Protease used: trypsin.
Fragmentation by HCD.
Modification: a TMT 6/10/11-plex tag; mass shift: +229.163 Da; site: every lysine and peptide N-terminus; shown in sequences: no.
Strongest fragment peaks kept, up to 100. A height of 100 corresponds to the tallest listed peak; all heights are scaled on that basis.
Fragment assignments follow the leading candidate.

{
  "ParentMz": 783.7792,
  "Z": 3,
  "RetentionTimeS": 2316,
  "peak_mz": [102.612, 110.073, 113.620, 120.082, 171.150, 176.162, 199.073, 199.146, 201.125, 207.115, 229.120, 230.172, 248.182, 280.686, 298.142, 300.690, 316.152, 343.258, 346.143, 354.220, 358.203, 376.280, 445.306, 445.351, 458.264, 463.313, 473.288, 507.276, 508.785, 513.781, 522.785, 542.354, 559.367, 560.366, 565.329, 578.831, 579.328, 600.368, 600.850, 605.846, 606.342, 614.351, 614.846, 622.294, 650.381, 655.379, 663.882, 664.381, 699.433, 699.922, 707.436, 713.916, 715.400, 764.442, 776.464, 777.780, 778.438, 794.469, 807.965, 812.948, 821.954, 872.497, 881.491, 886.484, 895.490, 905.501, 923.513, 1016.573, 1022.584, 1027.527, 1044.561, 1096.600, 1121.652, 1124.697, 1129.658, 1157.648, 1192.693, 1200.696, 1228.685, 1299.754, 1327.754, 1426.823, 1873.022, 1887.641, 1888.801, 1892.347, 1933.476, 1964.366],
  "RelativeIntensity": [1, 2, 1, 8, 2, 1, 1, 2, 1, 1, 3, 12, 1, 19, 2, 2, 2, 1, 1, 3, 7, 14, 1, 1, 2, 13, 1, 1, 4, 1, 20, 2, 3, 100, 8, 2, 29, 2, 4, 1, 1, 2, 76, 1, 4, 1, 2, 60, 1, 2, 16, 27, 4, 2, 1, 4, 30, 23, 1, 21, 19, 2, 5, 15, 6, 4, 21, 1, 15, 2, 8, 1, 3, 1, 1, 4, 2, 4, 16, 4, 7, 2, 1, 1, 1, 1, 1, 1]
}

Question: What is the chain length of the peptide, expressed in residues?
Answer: A total of 17 residues.

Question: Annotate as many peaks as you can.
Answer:
376.28  y1 +K
463.31  y2 +S
560.37  y3 +P
280.69  y3++
707.44  y4 +F
354.22  y4++
794.47  y5 +S
923.51  y6 +E
1022.58  y7 +V
1121.65  y8 +V
1192.69  y9 +A
600.37  b3 +VRD
300.69  b3++
715.40  b4 +D
358.20  b4++
458.26  b6++ +LS
1044.56  b7 +E
522.79  b7++
1157.65  b8 +L
579.33  b8++
1228.69  b9 +A
614.85  b9++
1327.75  b10 +V
664.38  b10++
1426.82  b11 +V
713.92  b11++
778.44  b12++ +E
821.95  b13++ +S
895.49  b14++ +F
445.31  y2-H2O
542.35  y3-H2O
776.46  y5-H2O
905.50  y6-H2O
1027.53  b7-NH3
513.78  b7-H2O++
605.85  b9-H2O++
655.38  b10-H2O++
812.95  b13-H2O++
886.48  b14-H2O++
1016.57  a7
1129.66  a8
1200.70  a9
1299.75  a10
777.78  precursor-H2O+++
171.15  int. VV-CO
199.15  int. VV
201.13  int. LS
229.12  int. DL
298.14  int. DLS-H2O
316.15  int. DLS
120.08  imm(F)
230.17  tag ion

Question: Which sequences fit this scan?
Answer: VRDDLSELAVVESFPSK (confidence 99%)

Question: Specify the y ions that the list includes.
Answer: y1, y2, y3, y4, y5, y6, y7, y8 and y9.